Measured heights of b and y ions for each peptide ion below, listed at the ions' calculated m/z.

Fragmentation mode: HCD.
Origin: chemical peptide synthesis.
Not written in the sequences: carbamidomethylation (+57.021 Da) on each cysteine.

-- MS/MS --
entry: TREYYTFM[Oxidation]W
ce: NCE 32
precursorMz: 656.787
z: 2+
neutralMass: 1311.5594
MZ	Height	Ion
205.097	37.2	y1
258.156	8.5	b2
352.133	59.3	y2
387.199	7.4	b3
499.201	8.5	y3
550.262	21.4	b4
713.325	36.3	b5
814.373	71.8	b6
961.441	100.0	b7
1108.477	41.7	b8

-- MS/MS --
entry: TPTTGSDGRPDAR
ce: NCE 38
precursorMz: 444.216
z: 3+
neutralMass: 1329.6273
MZ	Height	Ion
175.119	10.2	y1
181.095	6.3	y3++
199.108	13.6	b2
229.622	3.3	y4++
246.156	100.0	y2
336.183	38.8	y6++
393.696	2.6	y7++
437.207	4.0	b9++
437.212	4.0	y8++
458.236	9.6	y4
465.723	14.8	y9++
516.247	28.9	y10++
566.771	38.1	y11++
615.297	3.9	y12++

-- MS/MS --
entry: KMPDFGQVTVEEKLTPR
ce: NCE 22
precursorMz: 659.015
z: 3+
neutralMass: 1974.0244
MZ	Height	Ion
260.143	11.9	b2
272.172	0.9	y2
307.703	0.7	y5++
372.224	1.3	y6++
373.219	2.4	y3
436.745	0.7	y7++
472.222	0.8	b4
486.303	2.6	y4
536.803	2.3	y9++
678.878	2.8	y12++
743.441	1.2	y6
745.371	0.7	b13++
752.412	7.3	y13++
809.925	1.3	y14++
858.452	100.0	y15++
872.484	2.4	y7
923.972	18.0	y16++
1072.600	1.2	y9

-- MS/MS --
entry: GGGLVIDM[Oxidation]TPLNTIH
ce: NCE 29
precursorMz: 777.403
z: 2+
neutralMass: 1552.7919
MZ	Height	Ion
115.050	0.6	b2
156.077	67.1	y1
172.072	7.5	b3
269.161	6.9	y2
285.156	100.0	b4
370.208	9.6	y3
384.224	74.8	b5
471.739	1.7	y8++
484.251	14.5	y4
497.308	13.1	b6
529.253	2.6	y9++
585.795	5.0	y10++
597.336	3.1	y5
612.335	3.7	b7
635.329	7.7	y11++
694.388	64.4	y6
759.371	2.6	b8
795.436	24.3	y7
860.418	4.2	b9
942.471	18.4	y8
1057.498	64.9	y9
1070.555	1.6	b11
1170.582	65.2	y10
1269.651	17.2	y11
1382.735	1.1	y12
1398.730	4.1	b14

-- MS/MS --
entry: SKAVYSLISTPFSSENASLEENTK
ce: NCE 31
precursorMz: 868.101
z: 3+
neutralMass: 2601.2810
MZ	Height	Ion
147.113	34.2	y1
216.134	24.5	b2
362.203	23.7	y3
386.240	17.1	b4
491.246	35.4	y4
549.303	21.4	b5
620.289	47.0	y5
733.373	48.1	y6
749.419	29.0	b7
776.860	57.9	y14++
820.405	100.0	y7
891.442	62.1	y8
1005.485	58.3	y9
1050.583	24.2	b10
1134.527	29.2	y10
1221.559	32.7	y11
1308.591	34.8	y12
1552.713	35.7	y14